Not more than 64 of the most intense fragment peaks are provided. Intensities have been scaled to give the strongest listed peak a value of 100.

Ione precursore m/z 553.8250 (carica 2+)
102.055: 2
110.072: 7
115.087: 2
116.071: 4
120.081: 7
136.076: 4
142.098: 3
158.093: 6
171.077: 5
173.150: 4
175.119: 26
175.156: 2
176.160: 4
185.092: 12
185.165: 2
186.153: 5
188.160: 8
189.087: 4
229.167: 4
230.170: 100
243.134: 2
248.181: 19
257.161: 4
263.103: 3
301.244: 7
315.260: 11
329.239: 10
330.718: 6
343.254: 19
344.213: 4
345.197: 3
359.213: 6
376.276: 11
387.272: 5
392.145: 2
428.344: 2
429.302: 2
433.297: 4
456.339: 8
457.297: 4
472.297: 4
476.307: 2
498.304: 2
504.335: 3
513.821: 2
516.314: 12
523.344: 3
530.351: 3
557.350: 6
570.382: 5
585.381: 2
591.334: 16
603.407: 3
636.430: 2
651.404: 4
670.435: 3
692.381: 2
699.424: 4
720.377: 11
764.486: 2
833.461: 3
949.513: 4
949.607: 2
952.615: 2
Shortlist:
* [TMT6plex]-VFDELVR [99%]
Chemical formula: C48[13C]4H84N11[15N]O14; Mass error: +1.8 ppm; Explained intensity: 49%; Bond coverage: 6 of 6; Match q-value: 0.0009; Measured neutral mass: 1105.635 Da; Order taken from the database: none
Annotation:
175.119 → y1
387.272 → y3
516.314 → y4
329.239 → b1
476.307 → b2
591.334 → b3
720.377 → b4
833.461 → b5
158.093 → y1-NH3
257.161 → y2-NH3
498.304 → y4-H2O
301.244 → a1
692.381 → a4
392.145 → internal-FDE
102.055 → imm E
120.081 → imm F
230.170 → intact tag

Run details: Digestion enzyme: trypsin. Fragmentation by HCD; spectra measured on Q Exactive HF.